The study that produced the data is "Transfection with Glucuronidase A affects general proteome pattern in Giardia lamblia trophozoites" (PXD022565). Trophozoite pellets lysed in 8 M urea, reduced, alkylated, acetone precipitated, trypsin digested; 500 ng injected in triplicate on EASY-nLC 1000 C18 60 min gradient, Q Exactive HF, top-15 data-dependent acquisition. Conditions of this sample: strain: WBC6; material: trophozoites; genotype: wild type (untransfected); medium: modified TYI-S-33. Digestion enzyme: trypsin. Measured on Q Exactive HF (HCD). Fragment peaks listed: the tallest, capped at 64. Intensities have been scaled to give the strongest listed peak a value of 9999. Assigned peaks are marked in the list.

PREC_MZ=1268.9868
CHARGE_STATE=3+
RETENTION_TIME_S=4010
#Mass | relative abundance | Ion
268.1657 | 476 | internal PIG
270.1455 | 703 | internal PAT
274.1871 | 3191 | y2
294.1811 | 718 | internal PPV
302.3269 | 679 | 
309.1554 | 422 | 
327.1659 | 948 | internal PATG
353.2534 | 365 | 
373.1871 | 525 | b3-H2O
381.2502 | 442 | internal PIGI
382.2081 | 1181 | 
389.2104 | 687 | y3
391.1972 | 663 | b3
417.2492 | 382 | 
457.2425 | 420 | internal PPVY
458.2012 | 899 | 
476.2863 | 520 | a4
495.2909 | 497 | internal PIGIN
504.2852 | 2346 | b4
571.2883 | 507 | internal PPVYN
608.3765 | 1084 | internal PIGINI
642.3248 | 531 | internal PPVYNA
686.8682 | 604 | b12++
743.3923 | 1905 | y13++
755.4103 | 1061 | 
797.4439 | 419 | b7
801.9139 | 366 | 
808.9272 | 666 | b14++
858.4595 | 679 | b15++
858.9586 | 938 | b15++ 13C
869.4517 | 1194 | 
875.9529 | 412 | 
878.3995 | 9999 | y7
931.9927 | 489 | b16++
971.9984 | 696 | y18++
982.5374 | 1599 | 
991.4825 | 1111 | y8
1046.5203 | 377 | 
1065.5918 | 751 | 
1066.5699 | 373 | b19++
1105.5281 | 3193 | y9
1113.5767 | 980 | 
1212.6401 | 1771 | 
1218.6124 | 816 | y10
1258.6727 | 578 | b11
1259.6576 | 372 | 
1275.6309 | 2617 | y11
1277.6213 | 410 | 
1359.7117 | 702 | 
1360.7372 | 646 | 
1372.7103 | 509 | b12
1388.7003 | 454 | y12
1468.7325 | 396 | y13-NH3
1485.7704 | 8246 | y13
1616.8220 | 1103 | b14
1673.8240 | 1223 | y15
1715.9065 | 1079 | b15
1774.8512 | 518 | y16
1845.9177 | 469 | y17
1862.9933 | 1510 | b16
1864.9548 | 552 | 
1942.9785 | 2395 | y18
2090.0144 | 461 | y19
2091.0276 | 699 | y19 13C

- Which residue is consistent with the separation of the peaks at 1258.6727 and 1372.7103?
  Observed difference: 114.0376. Matching residue: asparagine (N). Residue mass: 114.0429.

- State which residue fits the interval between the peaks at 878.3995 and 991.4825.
  The match is leucine or isoleucine (L/I): gap 113.0830, residue mass 113.0841.

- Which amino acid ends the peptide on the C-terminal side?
  Arginine, R.

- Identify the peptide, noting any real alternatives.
  1. DKFIPPVYNAINIMVFPATGMPIGINIPNYDDVR (confidence 99%)

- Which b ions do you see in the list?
  b3, b4, b7, b11, b12, b14, b15, b16 and b19.

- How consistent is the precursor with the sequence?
  Error -0.9 ppm vs. calculated m/z 1268.9879.

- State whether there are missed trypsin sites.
  n = 1; after K2.

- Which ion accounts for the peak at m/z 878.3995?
  You are looking at y7 at m/z 878.3995, which corresponds to the last 7 residues (PNYDDVR), charge 1+.